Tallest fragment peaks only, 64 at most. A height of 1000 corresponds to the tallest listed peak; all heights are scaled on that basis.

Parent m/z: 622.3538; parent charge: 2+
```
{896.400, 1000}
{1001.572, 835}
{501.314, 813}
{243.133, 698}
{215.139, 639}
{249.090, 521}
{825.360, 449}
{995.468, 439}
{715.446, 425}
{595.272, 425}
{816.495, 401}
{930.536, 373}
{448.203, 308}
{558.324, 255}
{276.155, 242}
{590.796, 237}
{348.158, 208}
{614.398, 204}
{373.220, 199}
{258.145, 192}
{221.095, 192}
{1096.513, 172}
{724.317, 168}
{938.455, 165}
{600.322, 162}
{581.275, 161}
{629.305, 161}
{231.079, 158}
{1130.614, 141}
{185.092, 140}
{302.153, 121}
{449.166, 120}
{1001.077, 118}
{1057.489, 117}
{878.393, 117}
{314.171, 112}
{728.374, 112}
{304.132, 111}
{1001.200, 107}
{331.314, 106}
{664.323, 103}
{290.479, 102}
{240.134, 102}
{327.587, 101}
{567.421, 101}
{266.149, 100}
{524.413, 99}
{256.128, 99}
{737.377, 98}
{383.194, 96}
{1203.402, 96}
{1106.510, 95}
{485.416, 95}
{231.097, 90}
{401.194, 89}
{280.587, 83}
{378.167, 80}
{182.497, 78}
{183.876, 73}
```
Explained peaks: 501.314 [y4], 614.398 [y5 +I], 715.446 [y6 +T], 816.495 [y7 +T], 930.536 [y8 +N], 1001.572 [y9 +A], 1130.614 [y10 +E], 243.133 [b2 +IE], 314.171 [b3 +A], 215.139 [a2]
Peptide: IEANTTIPTRK, 99%
Calculated monoisotopic mass: 1242.6932 Da | Intensity explained: 35% | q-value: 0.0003 | Organism: Chlorobaculum tepidum | Measured neutral mass: 1242.693 Da | Residues the ladder does not order: P8-K11

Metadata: The sample comes from Chlorobaculum tepidum TLS. The sample: material: whole cell lysate; time: 20 hours post incubation. The proteins had been digested by trypsin. MS2 fragmentation method: HCD.